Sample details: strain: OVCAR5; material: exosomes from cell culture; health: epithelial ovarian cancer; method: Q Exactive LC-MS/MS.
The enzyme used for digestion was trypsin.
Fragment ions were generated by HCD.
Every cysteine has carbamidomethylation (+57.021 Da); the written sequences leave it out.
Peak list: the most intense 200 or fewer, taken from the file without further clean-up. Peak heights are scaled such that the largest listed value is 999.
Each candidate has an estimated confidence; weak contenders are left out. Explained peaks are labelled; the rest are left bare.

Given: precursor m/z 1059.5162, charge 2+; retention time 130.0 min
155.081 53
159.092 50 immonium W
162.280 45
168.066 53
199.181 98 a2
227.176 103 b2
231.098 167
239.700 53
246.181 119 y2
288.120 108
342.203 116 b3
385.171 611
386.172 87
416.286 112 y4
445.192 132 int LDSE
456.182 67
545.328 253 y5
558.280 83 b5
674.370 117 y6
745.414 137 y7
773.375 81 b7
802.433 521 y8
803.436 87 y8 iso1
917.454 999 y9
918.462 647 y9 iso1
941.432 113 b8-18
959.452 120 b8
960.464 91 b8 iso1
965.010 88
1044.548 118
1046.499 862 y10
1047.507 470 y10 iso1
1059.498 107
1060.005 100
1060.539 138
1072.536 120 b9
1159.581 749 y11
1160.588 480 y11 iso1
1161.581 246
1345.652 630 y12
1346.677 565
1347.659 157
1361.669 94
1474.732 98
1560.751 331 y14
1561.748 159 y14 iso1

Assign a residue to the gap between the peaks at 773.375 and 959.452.
The difference is 186.077, which corresponds to tryptophan (W), residue mass 186.079.

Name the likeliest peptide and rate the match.
LLDSESQWLEN[+0.9840]GAEEGIVK
Confidence: 99%

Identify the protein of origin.
Palmitoyltransferase ZDHHC20 (ZDHHC20, Q5W0Z9), residues 334 to 352.

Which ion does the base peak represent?
The ion at m/z 917.454 is y9, corresponding to the last 9 residues (NGAEEGIVK), charge 1+.

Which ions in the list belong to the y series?
y2, y4, y5, y6, y7, y8, y9, y10, y11, y12 and y14.

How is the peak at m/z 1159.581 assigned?
That's y11 at m/z 1159.581, in other words the last 11 residues (LENGAEEGIVK), charge 1+.